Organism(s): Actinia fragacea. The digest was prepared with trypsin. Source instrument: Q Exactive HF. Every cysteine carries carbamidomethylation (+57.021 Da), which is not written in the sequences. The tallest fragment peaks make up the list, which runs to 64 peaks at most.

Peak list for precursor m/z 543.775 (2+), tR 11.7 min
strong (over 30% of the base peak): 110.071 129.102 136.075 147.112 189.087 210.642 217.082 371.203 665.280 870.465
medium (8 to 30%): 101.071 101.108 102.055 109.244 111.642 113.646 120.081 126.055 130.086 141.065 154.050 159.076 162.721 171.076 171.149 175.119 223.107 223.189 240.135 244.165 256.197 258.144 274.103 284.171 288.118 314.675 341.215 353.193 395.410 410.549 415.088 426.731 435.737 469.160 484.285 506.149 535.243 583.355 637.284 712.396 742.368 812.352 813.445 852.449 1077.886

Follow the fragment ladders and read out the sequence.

The 2+ precursor at m/z 543.775 corresponds to a neutral mass of 1085.535 Da.

y series (read from the C-terminus; start 19.018, water plus a proton):
y1 147.112: +128.094 = K
y2 284.171: +137.059 = H
y3 371.203: +87.032 = S
y4 484.285: +113.082 = L/I
y5 583.355: +99.070 = V
y6 712.396: +129.041 = E
y7 813.445: +101.049 = T
y8 870.465: +57.020 = G
Between the last y ion and the whole peptide (MH+): 216.08 = maybe D + T, or E + S; order not shown

Beginning at a proton (1.007), read the b ions from the N-terminus:
b2 217.082: +216.075 = maybe D + T, or E + S; order not shown
b3 274.103: +57.021 = G

Sequence with mass gaps: {216.075}GTEVLSHK. Read L as L or I.

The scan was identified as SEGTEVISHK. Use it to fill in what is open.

The gap of 216.075 is SE, calculated 216.075.
Peptide mass: 1085.535 Da (calculated).

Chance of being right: 0.99
Labelled peaks:
- 189.087: a2
- 129.102: y1-H2O
- 870.465: y8
- 217.082: b2
- 147.112: y1
- 110.071: imm(H)
- 371.203: y3
- 130.086: y1-NH3
- 159.076: int GT
- 484.285: y4
- 583.355: y5
- 274.103: b3
- 284.171: y2
- 353.193: y3-H2O
- 813.445: y7
- 712.396: y6
- 852.449: y8-H2O
- 435.737: y8^2+
- 141.065: int GT-H2O
- 102.055: imm(E)
- 426.731: y8-H2O^2+
- 101.108: imm(K)
- 288.118: int EGT